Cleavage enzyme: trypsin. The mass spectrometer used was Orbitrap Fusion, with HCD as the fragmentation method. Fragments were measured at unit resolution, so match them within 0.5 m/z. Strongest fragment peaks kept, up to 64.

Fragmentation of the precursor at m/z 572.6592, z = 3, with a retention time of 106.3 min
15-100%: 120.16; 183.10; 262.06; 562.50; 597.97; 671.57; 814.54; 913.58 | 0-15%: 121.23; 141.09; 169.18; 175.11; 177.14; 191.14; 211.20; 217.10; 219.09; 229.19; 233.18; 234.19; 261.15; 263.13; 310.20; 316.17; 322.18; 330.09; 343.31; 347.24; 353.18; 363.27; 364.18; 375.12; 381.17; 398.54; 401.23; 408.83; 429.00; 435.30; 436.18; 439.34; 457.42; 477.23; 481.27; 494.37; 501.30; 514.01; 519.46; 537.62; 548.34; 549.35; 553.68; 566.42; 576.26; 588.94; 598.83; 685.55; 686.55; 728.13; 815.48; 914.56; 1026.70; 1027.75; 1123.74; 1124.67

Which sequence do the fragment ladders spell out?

The precursor ion at m/z 572.6592 carries charge 3+, so its neutral mass is 1714.956 Da.

The y ladder begins at 19.018 (water plus a proton) and is read from the C-terminus:
y1 175.11: +156.09 = R
y2 322.18: +147.07 = F
y3 435.30: +113.12 = L/I
y4 548.34: +113.04 = L/I
y5 685.55: +137.21 = H
y6 814.54: +128.99 = E
y7 913.58: +99.04 = V
y8 1026.70: +113.12 = L/I
y9 1123.74: +97.04 = P
The gap from the last y ion to the whole peptide (MH+) is 592.22, which corresponds to an unassigned stretch

So far the sequence reads [592.22 Da]PLVEHLLFR, with masses in place of the unread parts. Read L as L or I.

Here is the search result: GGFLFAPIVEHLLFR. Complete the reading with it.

GGFLFA weighs 592.301, for the gap of 592.22.
Whole peptide: calculated 1714.956 Da, measured 1714.956.

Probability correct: 0.99
Ions assigned:
m/z 562.50: y9(2+)
m/z 120.16: imm. F
m/z 913.58: y7
m/z 262.06: b3
m/z 597.97: y10(2+)
m/z 814.54: y6
m/z 671.57: y11(2+)
m/z 1123.74: y9
m/z 685.55: y5
m/z 457.42: y7(2+)
m/z 548.34: y4
m/z 914.56: y7+i
m/z 1026.70: y8
m/z 815.48: y6+i
m/z 435.30: y3
m/z 347.24: a4
m/z 514.01: y8(2+)
m/z 175.11: y1
m/z 728.13: y12(2+)
m/z 686.55: y5+i
m/z 1124.67: y9+i
m/z 322.18: y2
m/z 1027.75: y8+i
m/z 588.94: y10-18(2+)
m/z 549.35: y4+i
m/z 436.18: y3+i